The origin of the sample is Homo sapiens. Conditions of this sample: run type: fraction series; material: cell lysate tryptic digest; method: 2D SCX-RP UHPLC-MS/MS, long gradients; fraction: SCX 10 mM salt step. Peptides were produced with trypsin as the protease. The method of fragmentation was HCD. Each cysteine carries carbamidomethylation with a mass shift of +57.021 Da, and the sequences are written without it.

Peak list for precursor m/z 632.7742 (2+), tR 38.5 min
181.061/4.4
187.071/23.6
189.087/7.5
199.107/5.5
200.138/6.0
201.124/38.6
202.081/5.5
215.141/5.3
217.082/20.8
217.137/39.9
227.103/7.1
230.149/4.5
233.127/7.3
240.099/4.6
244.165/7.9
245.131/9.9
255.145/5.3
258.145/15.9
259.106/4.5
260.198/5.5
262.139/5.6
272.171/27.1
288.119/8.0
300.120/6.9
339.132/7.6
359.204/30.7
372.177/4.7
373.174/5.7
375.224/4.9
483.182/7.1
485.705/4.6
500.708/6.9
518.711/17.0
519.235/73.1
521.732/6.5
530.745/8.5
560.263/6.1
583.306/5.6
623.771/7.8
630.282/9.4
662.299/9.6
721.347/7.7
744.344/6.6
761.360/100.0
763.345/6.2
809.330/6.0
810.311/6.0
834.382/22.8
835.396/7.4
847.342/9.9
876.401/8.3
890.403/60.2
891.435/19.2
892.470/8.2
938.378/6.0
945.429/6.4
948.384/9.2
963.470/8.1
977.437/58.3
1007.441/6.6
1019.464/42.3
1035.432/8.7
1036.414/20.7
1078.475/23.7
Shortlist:
* ADTSQ(deam)EICSPR	near certain
Modifications: deamidation on Q5; Matched intensity: 48%; Bonds covered: 7 of 10; Protein: Nuclear pore complex protein Nup98-Nup96 (NUP98, P52948); Location: 1020-1030; Taxon: Homo sapiens; Residues whose order the peaks leave open: A1-D2, E6-I7, P10-R11
Explained peaks:
181.061/4.4 unassigned
187.071/23.6 b2
189.087/7.5 internal TS
199.107/5.5 unassigned
200.138/6.0 unassigned
201.124/38.6 unassigned
202.081/5.5 unassigned
215.141/5.3 unassigned
217.082/20.8 internal DT
217.137/39.9 unassigned
227.103/7.1 unassigned
230.149/4.5 unassigned
233.127/7.3 unassigned
240.099/4.6 unassigned
244.165/7.9 unassigned
245.131/9.9 unassigned
255.145/5.3 y2-NH3
258.145/15.9 unassigned
259.106/4.5 unassigned
260.198/5.5 unassigned
262.139/5.6 unassigned
272.171/27.1 y2
288.119/8.0 b3
300.120/6.9 unassigned
339.132/7.6 unassigned
359.204/30.7 y3
372.177/4.7 y6-H2O 2+
373.174/5.7 unassigned
375.224/4.9 unassigned
483.182/7.1 unassigned
485.705/4.6 unassigned
500.708/6.9 unassigned
518.711/17.0 unassigned
519.235/73.1 y4
521.732/6.5 unassigned
530.745/8.5 y9-H2O 2+
560.263/6.1 unassigned
583.306/5.6 unassigned
623.771/7.8 prec-H2O 2+
630.282/9.4 unassigned
662.299/9.6 unassigned
721.347/7.7 unassigned
744.344/6.6 unassigned
761.360/100.0 y6
763.345/6.2 unassigned
809.330/6.0 unassigned
810.311/6.0 unassigned
834.382/22.8 unassigned
835.396/7.4 unassigned
847.342/9.9 unassigned
876.401/8.3 unassigned
890.403/60.2 y7
891.435/19.2 unassigned
892.470/8.2 unassigned
938.378/6.0 unassigned
945.429/6.4 unassigned
948.384/9.2 unassigned
963.470/8.1 unassigned
977.437/58.3 y8
1007.441/6.6 unassigned
1019.464/42.3 unassigned
1035.432/8.7 unassigned
1036.414/20.7 unassigned
1078.475/23.7 y9